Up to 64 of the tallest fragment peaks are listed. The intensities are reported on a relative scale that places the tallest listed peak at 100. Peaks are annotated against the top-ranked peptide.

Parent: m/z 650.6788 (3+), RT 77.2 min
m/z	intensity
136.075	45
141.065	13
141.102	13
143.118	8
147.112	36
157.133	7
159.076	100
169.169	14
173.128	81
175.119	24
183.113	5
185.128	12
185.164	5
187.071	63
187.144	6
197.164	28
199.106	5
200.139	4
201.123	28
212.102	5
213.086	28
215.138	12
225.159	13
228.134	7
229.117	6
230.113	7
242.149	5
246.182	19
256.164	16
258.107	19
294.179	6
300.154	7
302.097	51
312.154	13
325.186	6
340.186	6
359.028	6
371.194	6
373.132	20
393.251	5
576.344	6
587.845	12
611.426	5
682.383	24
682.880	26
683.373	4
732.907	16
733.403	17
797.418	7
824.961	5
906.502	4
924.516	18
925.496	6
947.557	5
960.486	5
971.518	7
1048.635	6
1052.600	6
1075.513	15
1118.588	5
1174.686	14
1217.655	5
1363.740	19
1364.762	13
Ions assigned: 147.112 = y1 | 159.076 = a2 | 187.071 = b2 | 246.182 = y2 | 258.107 = int(ADA) | 300.154 = int(DAL) | 302.097 = b3 | 312.154 = int(PDV) | 371.194 = int(ADAL) | 373.132 = b4 | 393.251 = y3 | 576.344 = y10^2 | 682.383 = y12^2 | 682.880 = y12^2 iso1 | 732.907 = y13^2 | 733.403 = y13^2 iso1 | 824.961 = y15^2 | 906.502 = y8-H2O | 924.516 = y8
Candidate: DADALTPDVKEALFAFVK, confident
Molecular formula: C90H140N20O28; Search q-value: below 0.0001; Precursor neutral mass: 1949.015 Da

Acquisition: Taxon: Phaeodactylum tricornutum. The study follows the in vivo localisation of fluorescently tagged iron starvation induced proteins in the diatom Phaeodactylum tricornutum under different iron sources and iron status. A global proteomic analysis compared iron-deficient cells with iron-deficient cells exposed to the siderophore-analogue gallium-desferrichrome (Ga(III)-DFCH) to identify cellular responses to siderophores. Sample conditions: material: cells. Protein cleavage by trypsin. The instrument used was Q Exactive Plus.